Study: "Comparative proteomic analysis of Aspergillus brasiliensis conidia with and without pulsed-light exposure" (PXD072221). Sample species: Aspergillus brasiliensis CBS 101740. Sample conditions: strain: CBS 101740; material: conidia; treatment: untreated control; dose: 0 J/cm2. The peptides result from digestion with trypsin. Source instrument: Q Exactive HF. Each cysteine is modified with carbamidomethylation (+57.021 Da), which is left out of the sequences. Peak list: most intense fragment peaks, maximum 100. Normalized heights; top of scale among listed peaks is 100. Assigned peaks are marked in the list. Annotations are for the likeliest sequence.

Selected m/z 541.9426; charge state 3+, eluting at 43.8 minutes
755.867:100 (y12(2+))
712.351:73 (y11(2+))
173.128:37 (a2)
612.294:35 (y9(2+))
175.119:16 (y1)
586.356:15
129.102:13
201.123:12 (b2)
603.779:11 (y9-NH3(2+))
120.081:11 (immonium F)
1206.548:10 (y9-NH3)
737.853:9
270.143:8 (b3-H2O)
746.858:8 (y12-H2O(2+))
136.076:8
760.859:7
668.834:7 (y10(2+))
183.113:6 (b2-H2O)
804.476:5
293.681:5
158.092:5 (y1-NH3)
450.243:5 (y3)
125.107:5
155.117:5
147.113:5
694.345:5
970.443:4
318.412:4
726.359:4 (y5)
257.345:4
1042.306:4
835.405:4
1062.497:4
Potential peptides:
1) LSSIPRDEEFQFR, high, 99%
Elemental formula: C72H110N20O23
Monoisotopic mass: 1622.8053 Da
Share of listed intensity explained: 77%
Bonds covered: 7 of 12
Protein: PWWP domain-containing protein (ASPBRDRAFT_30009, A0A1L9UIT6)
Neutral mass: 1622.806 Da
Order not shown by the fragments: P5-E8, E9-F10, Q11-F12